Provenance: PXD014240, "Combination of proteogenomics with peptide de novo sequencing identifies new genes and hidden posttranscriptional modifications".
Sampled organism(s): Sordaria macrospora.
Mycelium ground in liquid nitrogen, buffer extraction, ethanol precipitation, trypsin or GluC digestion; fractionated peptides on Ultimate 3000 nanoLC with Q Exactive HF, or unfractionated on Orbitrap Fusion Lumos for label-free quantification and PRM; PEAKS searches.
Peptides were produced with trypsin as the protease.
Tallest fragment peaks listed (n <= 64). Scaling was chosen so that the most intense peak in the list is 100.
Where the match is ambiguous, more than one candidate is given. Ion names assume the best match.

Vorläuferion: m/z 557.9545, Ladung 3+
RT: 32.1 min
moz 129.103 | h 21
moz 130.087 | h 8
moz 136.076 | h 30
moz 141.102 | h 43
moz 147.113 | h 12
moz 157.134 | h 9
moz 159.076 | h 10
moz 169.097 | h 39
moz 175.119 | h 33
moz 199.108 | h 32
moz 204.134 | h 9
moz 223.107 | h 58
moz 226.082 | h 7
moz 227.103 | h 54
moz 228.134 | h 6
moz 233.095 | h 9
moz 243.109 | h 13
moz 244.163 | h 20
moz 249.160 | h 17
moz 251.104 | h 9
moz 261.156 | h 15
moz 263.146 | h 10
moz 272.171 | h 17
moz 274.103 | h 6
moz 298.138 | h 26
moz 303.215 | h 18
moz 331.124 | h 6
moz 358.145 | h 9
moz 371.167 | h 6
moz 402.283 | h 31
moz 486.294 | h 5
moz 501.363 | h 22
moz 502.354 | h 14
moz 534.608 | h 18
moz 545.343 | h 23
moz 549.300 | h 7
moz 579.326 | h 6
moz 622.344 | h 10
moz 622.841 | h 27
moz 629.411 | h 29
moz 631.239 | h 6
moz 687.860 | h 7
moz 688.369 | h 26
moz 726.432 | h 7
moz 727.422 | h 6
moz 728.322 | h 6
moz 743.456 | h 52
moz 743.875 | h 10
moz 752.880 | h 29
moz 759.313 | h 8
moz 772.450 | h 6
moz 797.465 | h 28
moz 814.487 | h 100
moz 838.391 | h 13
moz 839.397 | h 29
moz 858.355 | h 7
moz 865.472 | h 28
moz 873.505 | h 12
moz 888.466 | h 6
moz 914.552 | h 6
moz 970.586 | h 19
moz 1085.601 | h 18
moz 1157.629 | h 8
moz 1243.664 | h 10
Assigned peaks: 814.487 y7, 227.103 PE internal, 743.456 y6, 141.102 a2, 169.097 b2, 175.119 y1, 199.108 PE-CO internal, 402.283 y3, 629.411 y5, 797.465 y7-NH3, 298.138 b3, 970.586 y9, 303.215 y2, 1085.601 y10, 243.109 NQ internal, 1243.664 y12, 159.076 SA internal, 743.875 y14-NH3++, 622.344 y12++, 358.145 PEM internal, 759.313 b8, 858.355 b9, 687.860 y13++, 726.432 y6-NH3, 631.239 PEMSAD internal, 274.103 SAD internal, 228.134 QV internal, 331.124 SADG internal
Likeliest peptide: APEMSADGVANQVVKR
Probability correct: 99%
Mods: none
Calculated mass: 1670.8410 Da
Error: +0.4 ppm
Explained intensity: 53%
Source protein: 2,3-bisphosphoglycerate-independent phosphoglycerate mutase (SMACR_03693, A0A8S9A4J1)
Taxon: Sordaria macrospora